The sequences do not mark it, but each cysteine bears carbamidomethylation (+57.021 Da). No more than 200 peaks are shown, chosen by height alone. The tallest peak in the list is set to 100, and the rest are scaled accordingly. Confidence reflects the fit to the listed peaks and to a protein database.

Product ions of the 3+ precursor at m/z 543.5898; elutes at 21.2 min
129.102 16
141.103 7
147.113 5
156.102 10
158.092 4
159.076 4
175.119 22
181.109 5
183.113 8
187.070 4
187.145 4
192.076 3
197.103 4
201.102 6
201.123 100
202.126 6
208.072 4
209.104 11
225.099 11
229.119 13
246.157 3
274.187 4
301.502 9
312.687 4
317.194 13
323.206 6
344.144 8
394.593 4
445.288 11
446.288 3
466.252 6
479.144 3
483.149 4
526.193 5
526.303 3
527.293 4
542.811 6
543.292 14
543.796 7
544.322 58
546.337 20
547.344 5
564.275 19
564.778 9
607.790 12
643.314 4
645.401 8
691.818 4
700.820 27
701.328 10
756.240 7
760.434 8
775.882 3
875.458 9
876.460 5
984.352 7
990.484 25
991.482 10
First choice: DIDASHDDDVTKAAR, secure
Formula: C65H105N21O28
Monoisotopic mass: 1627.7438 Da
Precursor error: +2.3 ppm
Share of listed intensity explained: 65%
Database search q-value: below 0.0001
Source protein: Multifunctional oxoglutarate decarboxylase/oxoglutarate dehydrogenase thiamine pyrophosphate-binding subunit/dihydrolipoyllysine-residue succinyltransferase subunit (OGH68_24680, A0ABY6IBF5)
Order taken from the database: D1-I2
Ions assigned: 158.092: y1-NH3 | 159.076: AS internal | 175.119: y1 | 187.070: DA internal | 197.103: SH-CO internal | 201.123: a2 | 202.126: a2 isotope | 225.099: SH internal | 229.119: b2 | 246.157: y2 | 317.194: y3 | 323.206: y6^2 | 344.144: b3 | 445.288: y4 | 446.288: y4 isotope | 483.149: HDDD internal | 546.337: y5 | 547.344: y5 isotope | 564.275: y10^2 | 564.778: y10^2 isotope | 607.790: y11^2 | 643.314: y12^2 | 645.401: y6 | 691.818: y13-H2O^2 | 700.820: y13^2 | 701.328: y13^2 isotope | 760.434: y7 | 875.458: y8 | 876.460: y8 isotope | 984.352: b9 | 990.484: y9 | 991.482: y9 isotope

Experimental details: The sample was obtained from Streptomyces peucetius subsp. caesius. Proteolytic enzyme: trypsin. Precursors were fragmented using HCD; instrument: Q Exactive HF.